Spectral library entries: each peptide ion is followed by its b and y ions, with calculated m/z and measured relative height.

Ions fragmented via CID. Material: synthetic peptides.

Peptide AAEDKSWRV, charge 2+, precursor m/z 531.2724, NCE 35
272.12 = 6 <b3+>
274.19 = 9 <y2+>
338.20 = 10 <y5++>
387.15 = 27 <b4+>
395.71 = 34 <y6++>
460.27 = 60 <y3+>
472.73 = 49 <b8++>
495.75 = 51 <y8++>
515.25 = 8 <b5+>
547.30 = 100 <y4+>
602.28 = 8 <b6+>
675.39 = 52 <y5+>
788.36 = 2 <b7+>
790.42 = 42 <y6+>
919.46 = 17 <y7+>

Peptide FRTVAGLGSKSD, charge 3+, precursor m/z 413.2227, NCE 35
247.12 = 7 <y5++>
288.17 = 3 <b5++>
304.18 = 9 <b2+>
316.68 = 2 <b6++>
332.17 = 11 <y7++>
349.17 = 3 <y3+>
367.69 = 3 <y8++>
373.22 = 100 <b7++>
401.73 = 14 <b8++>
405.22 = 4 <b3+>
436.20 = 12 <y4+>
445.25 = 2 <b9++>
493.23 = 91 <y5+>
504.29 = 3 <b4+>
509.30 = 2 <b10++>
545.80 = 2 <y11++>
552.81 = 3 <b11++>
575.33 = 12 <b5+>
606.31 = 2 <y6+>
632.35 = 12 <b6+>
663.33 = 3 <y7+>
745.44 = 3 <b7+>

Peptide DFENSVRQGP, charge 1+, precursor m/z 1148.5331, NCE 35
457.25 = 2 <y4+>
556.32 = 1 <y5+>
643.35 = 2 <y6+>
757.40 = 19 <y7+>
848.39 = 10 <b7+>
886.44 = 2 <y8+>
976.45 = 3 <b8+>
1033.47 = 100 <b9+>

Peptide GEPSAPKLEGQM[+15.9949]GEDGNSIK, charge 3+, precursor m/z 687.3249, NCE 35
442.19 = 6 <b5+>
621.30 = 6 <b12++>
809.89 = 47 <y15++>
819.38 = 6 <y8+>
845.41 = 6 <y16++>
888.93 = 12 <y17++>
937.45 = 100 <y18++>

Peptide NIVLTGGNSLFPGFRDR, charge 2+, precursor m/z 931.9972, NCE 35
290.15 = 6 <y2+>
327.20 = 28 <b3+>
440.29 = 8 <b4+>
504.27 = 3 <y8++>
541.33 = 8 <b5+>
547.79 = 6 <y9++>
633.32 = 19 <y11++>
655.38 = 3 <b7+>
661.83 = 11 <y12++>
712.36 = 28 <y13++>
747.39 = 44 <y6+>
769.42 = 17 <b8+>
818.43 = 36 <y15++>
856.45 = 25 <b9+>
874.98 = 25 <y16++>
894.46 = 22 <y7+>
969.54 = 6 <b10+>
1007.54 = 8 <y8+>
1094.57 = 8 <y9+>
1116.60 = 8 <b11+>
1265.64 = 3 <y11+>
1322.66 = 8 <y12+>
1423.71 = 8 <y13+>
1536.79 = 6 <y14+>
1573.85 = 8 <b15+>
1688.88 = 100 <b16+>